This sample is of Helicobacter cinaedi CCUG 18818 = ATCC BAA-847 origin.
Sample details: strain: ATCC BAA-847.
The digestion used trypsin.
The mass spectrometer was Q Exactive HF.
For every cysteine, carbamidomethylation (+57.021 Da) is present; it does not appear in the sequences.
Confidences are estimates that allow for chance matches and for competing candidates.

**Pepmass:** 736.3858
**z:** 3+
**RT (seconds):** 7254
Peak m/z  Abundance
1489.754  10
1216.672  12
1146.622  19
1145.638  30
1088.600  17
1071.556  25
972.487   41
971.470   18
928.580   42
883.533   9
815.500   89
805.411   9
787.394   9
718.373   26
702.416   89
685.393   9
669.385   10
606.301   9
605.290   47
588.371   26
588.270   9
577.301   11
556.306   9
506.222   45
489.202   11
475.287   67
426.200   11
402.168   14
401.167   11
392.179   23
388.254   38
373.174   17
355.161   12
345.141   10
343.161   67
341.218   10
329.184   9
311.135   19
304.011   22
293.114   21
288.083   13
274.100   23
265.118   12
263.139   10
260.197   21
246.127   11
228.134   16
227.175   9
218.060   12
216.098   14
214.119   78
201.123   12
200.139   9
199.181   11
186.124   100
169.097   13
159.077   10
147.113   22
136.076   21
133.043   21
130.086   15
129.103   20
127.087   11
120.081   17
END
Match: NVEYVISADAGCLLNISGALK
P(correct): 99%
Mods: only the fixed ones | Chemical formula: C96H159N25O32S | Precursor error: +2.4 ppm | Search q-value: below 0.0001 | Protein match: Cysteine-rich domain protein (HCBAA847_0306, A0AAI8QFF7) | Species: Helicobacter cinaedi | Neutral mass: 2206.136 Da | Order not shown by the fragments: N1-V2, A8-D9, G18-A19
Fragment matches: 129.103 is y1-H2O, 130.086 is y1-NH3, 133.043 is immonium C(cam), 136.076 is immonium Y, 147.113 is y1, 159.077 is internal SA, 186.124 is a2, 199.181 is internal LL-CO, 200.139 is internal LN-CO, 201.123 is internal IS, 214.119 is b2, 216.098 is internal SGA, 218.060 is internal GC, 227.175 is internal LL, 228.134 is internal LN, 260.197 is y2, 263.139 is internal YV, 265.118 is internal EY-CO, 293.114 is internal EY, 329.184 is internal ISGA, 341.218 is internal LLN, 343.161 is b3, 345.141 is internal SADA, 388.254 is y4, 392.179 is internal VEY, 475.287 is y5, 489.202 is b4-NH3, 506.222 is b4, 577.301 is a5, 588.270 is b5-NH3, 588.371 is y6, 605.290 is b5, 685.393 is y7-NH3, 702.416 is y7, 718.373 is b6, 787.394 is b7-H2O, 805.411 is b7, 815.500 is y8, 928.580 is y9, 1088.600 is y10, 1145.638 is y11, 1216.672 is y12, 1489.754 is y15